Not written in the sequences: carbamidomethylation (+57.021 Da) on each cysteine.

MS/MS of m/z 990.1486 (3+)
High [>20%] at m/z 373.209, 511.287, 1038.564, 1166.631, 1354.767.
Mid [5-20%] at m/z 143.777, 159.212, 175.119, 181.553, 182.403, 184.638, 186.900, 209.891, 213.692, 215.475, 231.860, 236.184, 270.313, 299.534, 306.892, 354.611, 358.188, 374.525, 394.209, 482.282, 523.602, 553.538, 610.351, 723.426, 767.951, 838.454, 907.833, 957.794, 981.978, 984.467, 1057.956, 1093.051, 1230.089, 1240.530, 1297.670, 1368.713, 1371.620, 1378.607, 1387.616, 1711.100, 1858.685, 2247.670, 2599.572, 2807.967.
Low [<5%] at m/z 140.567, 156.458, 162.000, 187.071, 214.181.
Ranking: {"VPQSVVDDEDSSLQTAMGASLDLQGLHR": 0.90}
Modifications: none
Formula: C123H202N36O47S
Bond coverage: 11 of 27
From protein: ATP-dependent RNA helicase DDX54 (Ddx54, Q8K4L0)
Protein's organism: Mus musculus
Order not fixed by the main ion series: V1-V5, D7-L13, Q14-T15, G18-A19, S20-L21, L23-Q24, G25-H27
Identified fragments:
y1 175.119
y4 482.282
y6 723.426
y7 838.454
y9 1038.564
y11 1166.631
y12 1297.670
y13 1368.713
b5 511.287
b6 610.351
b13 1371.620
b4-H2O 394.209
b12-H2O 1240.530
precursor-NH3^3 984.467

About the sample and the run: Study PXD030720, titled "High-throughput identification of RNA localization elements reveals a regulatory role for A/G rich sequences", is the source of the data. The sample comes from Mus musculus. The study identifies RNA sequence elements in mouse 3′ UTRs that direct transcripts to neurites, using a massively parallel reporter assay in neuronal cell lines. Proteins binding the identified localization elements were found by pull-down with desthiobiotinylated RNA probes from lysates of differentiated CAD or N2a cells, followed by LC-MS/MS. The sample: material: RNA pull-down eluate from differentiated neuronal cell lysate; extract: desthiobiotinylated RNA affinity purification. The proteins underwent trypsin digestion. Note that the instrument was Q Exactive HF. Peaks come from MaxQuant's processed lists, in which most multiply charged fragments are given as 1+.